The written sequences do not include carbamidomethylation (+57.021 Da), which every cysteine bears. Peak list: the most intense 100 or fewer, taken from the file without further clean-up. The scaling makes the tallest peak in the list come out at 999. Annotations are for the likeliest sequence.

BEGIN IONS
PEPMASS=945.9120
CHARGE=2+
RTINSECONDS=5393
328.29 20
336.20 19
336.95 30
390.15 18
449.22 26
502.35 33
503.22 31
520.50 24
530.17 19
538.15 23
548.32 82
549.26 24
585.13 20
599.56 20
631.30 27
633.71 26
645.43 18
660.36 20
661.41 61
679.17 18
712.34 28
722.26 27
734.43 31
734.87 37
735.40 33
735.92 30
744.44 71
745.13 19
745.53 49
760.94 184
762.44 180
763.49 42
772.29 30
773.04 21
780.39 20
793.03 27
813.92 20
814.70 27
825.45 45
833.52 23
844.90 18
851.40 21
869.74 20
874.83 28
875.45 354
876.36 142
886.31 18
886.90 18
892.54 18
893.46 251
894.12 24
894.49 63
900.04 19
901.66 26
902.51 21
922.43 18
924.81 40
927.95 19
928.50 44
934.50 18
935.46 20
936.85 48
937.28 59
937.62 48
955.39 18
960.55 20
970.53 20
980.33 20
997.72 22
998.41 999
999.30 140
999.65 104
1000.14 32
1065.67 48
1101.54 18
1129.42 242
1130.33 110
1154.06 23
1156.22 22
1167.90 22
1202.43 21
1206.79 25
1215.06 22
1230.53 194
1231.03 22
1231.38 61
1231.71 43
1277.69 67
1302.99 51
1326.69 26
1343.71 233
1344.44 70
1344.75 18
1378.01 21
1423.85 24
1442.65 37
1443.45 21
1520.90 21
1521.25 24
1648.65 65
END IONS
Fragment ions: {"538.15": "y4", "772.29": "y6 +SM[Oxidation]", "998.41": "y8 +PE", "1129.42": "y9 +M", "1230.53": "y10 +T", "1343.71": "y11 +L", "1442.65": "y12 +V", "336.20": "b3 +GYD", "449.22": "b4 +L", "548.32": "b5 +V", "661.41": "b6 +L", "762.44": "b7 +T", "893.46": "b8 +M", "744.44": "b7-H2O", "875.45": "b8-H2O", "1101.54": "b10-H2O", "734.43": "a7", "549.26": "b5 M+1", "763.49": "b7 M+1", "876.36": "b8-H2O M+1", "999.30": "y8 M+1", "1130.33": "y9 M+1", "1443.45": "y12 M+1"}
Proposed peptides:
1. GYDLVLTMPESM[Oxidation]SM[Oxidation]ER | 0.99
Formula: C78H127N19O29S3 | Calculated monoisotopic mass: 1889.8209 Da | Explained intensity: 58% | Backbone bonds with an ion: 8 of 15 | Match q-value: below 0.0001 | From protein: Cysteine synthase (AB1Y20_004784, A0AB34IZ40) | Protein positions: 132-147 | Observed mass: 1889.809 Da | Residues whose order the peaks leave open: G1-D3, P9-E10, S11-M12, S13-R16

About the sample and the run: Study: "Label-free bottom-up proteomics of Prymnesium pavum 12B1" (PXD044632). The sample analysed here came from Prymnesium parvum. Experimental condition: strain: 12B1; material: lyophilized cell pellet; extract: tryptic peptides (urea/SDS lysate). Peptides were generated by digestion with trypsin. Instrument: Orbitrap Fusion (fragmentation by CID). Fragments were measured at unit resolution, so match them within 0.5 m/z.